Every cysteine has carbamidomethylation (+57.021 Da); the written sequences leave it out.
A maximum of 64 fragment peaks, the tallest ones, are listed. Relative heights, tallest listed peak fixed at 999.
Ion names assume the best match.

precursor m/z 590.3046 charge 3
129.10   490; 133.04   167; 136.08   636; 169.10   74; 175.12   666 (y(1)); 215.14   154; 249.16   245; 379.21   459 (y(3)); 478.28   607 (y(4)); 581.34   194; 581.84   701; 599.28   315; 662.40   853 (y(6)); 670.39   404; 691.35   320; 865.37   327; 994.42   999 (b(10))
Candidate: AVEHANGGEEIALVFGR
ID confidence: 0.90
Calculated mass: 1767.8904 Da
Bond coverage: 5 of 16
Protein: tRNA (cytidine/uridine-2'-O-)-methyltransferase TrmJ (trmJ, Q88PL1)
Observed mass: 1767.892 Da
Residues the ladder does not order: A1-E10, A12-L13, F15-G16

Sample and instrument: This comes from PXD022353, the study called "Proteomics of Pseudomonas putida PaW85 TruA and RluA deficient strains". The sample was obtained from Pseudomonas putida KT2440. Conditions of this sample: strain: PaW85 (KT2440 isogenic); material: whole cells; genotype: truA deletion; medium: M9 glucose + casamino acids; time: mid-log phase. The digesting enzyme was trypsin. Acquisition was done on LTQ Orbitrap XL.